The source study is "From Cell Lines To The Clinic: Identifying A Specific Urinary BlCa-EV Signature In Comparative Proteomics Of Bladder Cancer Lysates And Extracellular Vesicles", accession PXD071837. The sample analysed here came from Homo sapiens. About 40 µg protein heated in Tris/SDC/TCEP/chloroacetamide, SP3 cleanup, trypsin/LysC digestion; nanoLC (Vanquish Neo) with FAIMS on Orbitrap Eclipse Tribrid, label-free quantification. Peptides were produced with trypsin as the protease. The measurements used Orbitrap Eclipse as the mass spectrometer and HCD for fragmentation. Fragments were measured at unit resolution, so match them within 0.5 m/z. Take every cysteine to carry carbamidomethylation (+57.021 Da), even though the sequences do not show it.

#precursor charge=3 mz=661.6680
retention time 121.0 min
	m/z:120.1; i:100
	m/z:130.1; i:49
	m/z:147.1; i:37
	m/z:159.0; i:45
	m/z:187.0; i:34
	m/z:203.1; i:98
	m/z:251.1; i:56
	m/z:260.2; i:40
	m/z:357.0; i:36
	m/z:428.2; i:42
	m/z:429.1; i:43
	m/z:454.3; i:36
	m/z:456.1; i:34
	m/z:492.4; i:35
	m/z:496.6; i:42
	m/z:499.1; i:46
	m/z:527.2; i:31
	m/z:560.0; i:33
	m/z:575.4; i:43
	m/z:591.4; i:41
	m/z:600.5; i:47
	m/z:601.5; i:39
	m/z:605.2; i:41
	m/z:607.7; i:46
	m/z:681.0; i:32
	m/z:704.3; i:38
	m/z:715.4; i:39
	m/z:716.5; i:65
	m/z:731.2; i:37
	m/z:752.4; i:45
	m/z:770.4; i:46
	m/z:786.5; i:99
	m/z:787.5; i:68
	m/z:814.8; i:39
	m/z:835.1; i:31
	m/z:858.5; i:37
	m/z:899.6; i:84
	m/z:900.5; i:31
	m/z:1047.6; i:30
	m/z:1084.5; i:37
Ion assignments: {"147.1": "y1", "260.2": "y2", "600.5": "y5", "715.4": "y6", "786.5": "y7", "899.6": "y8", "607.7": "y11++", "681.0": "y12++", "731.2": "y13++", "770.4": "b6", "1084.5": "b9", "251.1": "a2", "120.1": "imm(F)", "159.0": "imm(W)", "900.5": "y8 13C"}
Candidates, best first:
1) FMWGTFPGCLADQLVLK, probability 99%
Formula: C93H139N21O23S2; Mass error: +1.4 ppm; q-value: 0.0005; Taxon: Homo sapiens; Neutral mass: 1981.982 Da; Residues the ladder does not order: F1-G4, P7-C9, Q13-V15